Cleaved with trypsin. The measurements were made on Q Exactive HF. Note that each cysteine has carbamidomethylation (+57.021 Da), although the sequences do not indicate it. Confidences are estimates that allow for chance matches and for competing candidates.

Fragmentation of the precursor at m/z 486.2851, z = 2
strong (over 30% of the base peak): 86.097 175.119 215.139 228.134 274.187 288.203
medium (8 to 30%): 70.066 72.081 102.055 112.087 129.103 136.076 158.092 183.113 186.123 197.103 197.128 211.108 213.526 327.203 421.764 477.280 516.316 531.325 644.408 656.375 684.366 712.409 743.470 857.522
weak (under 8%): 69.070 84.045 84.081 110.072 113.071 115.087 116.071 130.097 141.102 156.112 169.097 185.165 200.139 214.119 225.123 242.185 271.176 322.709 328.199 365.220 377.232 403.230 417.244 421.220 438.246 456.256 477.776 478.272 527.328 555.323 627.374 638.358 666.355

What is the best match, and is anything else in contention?
ELGRVEIR (99%)

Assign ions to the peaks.
imm. L/I (86.097) | y1 (175.119) | y2 (288.203) | a2 (215.139) | y6-NH3 (712.409) | b6 (684.366) | y4 (516.316) | y1-NH3 (158.092) | y7++ (421.764) | imm. V (72.081) | a6 (656.375) | a1 (102.055) | precursor-H2O++ (477.280) | imm. R-NH3 (112.087) | b6-H2O (666.355) | a5 (527.328) | b4 (456.256) | y2-NH3 (271.176) | b5 (555.323) | y3 (417.244) | imm. E-H2O (84.045) | y5-NH3++ (328.199) | precursor-NH3++ (477.776) | b4-H2O (438.246) | b2-H2O (225.123) | y6++ (365.220)
Probably mixed in: INVIKEVR/2 at m/z 485.81, with b2 (228.134) | y2 (274.187) | b3 (327.203) | y3 (403.230) | y4 (531.325) | y5 (644.408) | y7 (857.522)